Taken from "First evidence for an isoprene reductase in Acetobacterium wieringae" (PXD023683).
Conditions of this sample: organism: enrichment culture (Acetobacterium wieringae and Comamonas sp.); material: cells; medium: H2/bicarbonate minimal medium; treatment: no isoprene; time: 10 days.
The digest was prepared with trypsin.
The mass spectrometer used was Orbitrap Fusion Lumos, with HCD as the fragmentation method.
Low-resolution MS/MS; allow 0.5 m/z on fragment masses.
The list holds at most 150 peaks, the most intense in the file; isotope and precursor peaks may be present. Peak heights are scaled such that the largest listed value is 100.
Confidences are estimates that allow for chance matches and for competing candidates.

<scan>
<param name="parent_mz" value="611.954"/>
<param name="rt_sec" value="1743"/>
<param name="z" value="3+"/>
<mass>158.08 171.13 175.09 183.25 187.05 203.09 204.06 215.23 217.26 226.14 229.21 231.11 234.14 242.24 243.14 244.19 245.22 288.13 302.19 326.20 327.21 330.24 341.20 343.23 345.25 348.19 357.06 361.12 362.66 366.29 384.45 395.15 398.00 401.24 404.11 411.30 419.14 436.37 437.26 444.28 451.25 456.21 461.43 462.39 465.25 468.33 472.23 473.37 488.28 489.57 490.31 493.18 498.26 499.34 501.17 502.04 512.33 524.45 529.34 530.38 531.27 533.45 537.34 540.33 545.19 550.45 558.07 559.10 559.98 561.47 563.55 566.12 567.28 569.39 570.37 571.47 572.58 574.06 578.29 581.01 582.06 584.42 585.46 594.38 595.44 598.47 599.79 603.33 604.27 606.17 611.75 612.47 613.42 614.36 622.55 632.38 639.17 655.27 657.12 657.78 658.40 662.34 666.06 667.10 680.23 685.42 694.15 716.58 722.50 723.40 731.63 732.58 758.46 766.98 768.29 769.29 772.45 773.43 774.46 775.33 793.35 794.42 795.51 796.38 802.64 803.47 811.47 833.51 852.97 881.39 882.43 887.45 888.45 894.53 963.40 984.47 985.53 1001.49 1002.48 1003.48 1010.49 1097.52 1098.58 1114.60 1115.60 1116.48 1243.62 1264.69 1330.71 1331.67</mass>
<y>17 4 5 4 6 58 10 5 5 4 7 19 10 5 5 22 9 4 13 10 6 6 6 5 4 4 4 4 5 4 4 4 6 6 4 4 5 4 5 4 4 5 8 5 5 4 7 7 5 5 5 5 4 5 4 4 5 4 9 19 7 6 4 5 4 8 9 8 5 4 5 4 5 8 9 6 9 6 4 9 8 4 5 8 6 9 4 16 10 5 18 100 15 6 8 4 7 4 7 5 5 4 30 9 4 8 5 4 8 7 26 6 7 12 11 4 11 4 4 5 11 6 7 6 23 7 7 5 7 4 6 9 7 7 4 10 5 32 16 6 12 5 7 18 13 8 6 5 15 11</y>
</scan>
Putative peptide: MVAAMSEINDSSHNISK, probability 99%
Modifications: none
Neutral mass: 1832.840 Da
Order not fixed by the main ion series: M1-V2, N14-I15, S16-K17
Peak labels:
a(2): 203.09
y(9): 1001.49
y(12)^2+: 666.06
y(13)^2+: 731.63
y(15)^2+: 802.64
b(2): 231.11
y(10): 1114.60
y(9) isotope: 1002.48
y(12): 1330.71
b(3): 302.19
y(10) isotope: 1115.60
y(14)^2+: 766.98
y(7): 772.45
y(12) isotope: 1331.67
y(2): 234.14
y(10)^2+: 558.07
y(8): 887.45
y(5): 598.47
y(6): 685.42
y(4): 461.43
y(11)^2+: 622.55
y(8) isotope: 888.45
y(3)-NH3: 330.24
y(11): 1243.62
b(8): 833.51
b(9)-H2O^2+: 465.25
y(6)^2+: 343.23
a(4): 345.25
y(7) isotope: 773.43